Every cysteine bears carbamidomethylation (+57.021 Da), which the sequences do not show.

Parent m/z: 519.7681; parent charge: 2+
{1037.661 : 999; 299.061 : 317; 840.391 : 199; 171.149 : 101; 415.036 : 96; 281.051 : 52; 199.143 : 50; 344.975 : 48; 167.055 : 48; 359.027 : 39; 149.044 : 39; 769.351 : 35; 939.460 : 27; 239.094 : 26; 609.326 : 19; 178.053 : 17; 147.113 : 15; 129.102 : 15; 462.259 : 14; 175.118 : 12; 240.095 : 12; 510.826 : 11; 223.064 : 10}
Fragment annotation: y(1) +K (147.113); y(4) +DSL (462.259); y(5) +F (609.326); y(6) +C (769.351); y(7) +A (840.391); y(8) +V (939.460); b(2) +VV (199.143); y(1)-H2O (129.102); a(2) (171.149)
Sequences that fit:
1. VVACFDSLK: 99%
Theoretical neutral mass: 1037.5216 Da; Precursor error: +0.1 ppm; Share of listed intensity explained: 22%; Cleavages seen: 6 of 8; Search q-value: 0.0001; Protein's organism: Mus musculus; Order not fixed by the main ion series: D6-L8

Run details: Sample organism: Mus musculus. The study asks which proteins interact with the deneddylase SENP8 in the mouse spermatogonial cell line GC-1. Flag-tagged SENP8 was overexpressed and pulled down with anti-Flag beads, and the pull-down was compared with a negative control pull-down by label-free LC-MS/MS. Conditions of this sample: strain: GC-1 spermatogonial cell line; material: cell lysate; genotype: Flag-SENP8 overexpression; extract: anti-Flag immunoprecipitation, in-gel digest. The digest was prepared with trypsin. Data were collected on Orbitrap Fusion Lumos. Fragment m/z values are singly charged equivalents where a charge could be assigned, and as recorded otherwise.